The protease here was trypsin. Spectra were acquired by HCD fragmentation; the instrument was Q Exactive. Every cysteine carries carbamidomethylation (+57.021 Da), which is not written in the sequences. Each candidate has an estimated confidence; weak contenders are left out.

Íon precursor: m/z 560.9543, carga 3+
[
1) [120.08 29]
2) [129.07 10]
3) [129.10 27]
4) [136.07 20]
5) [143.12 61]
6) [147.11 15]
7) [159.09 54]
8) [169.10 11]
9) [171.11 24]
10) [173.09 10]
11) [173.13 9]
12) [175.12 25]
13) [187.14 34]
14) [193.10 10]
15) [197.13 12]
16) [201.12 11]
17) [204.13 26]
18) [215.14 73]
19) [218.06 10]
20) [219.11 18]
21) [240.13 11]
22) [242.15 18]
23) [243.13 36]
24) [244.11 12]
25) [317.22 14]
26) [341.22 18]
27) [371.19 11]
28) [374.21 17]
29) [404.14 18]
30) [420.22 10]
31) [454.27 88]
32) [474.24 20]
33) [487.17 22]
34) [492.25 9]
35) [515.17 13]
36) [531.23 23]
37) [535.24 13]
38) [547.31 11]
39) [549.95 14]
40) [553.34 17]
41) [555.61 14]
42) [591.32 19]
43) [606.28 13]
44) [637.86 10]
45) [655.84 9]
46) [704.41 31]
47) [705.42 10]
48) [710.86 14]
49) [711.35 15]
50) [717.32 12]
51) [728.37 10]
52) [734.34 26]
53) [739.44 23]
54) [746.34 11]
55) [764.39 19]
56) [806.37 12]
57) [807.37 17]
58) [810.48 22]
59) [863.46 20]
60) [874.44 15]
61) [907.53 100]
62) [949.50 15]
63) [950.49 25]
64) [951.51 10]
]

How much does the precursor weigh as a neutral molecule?
By the relation M = (m/z − 1.00728) × 3, M is 1679.841 Da.

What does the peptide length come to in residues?
Peptide length = 15 residues.

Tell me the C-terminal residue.
Lysine, K.

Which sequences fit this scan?
LEQCGWPASVHVIGK
Confidence in the match: firm
Other contenders: none

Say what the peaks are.
129.10 y1-H2O | 147.11 y1 | 159.09 W immonium | 204.13 y2 | 215.14 a2 | 243.13 b2 | 317.22 y3 | 371.19 b3 | 404.14 int. CGW | 454.27 y9^2+ | 492.25 int. PASVH | 547.31 y10^2+ | 553.34 y5 | 591.32 int. PASVHV | 655.84 y12^2+ | 710.86 y13-H2O^2+ | 711.35 y13-NH3^2+ | 739.44 y7 | 810.48 y8 | 907.53 y9

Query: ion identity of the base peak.
At m/z 907.53: y9, corresponding to the last 9 residues (PASVHVIGK), charge 1+.

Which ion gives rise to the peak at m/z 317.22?
m/z 317.22: y3, the last 3 residues (IGK), charge 1+.

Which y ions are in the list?
y1, y2, y3, y5, y7, y8, y9, y10 and y12.

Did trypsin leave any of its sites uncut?
Zero.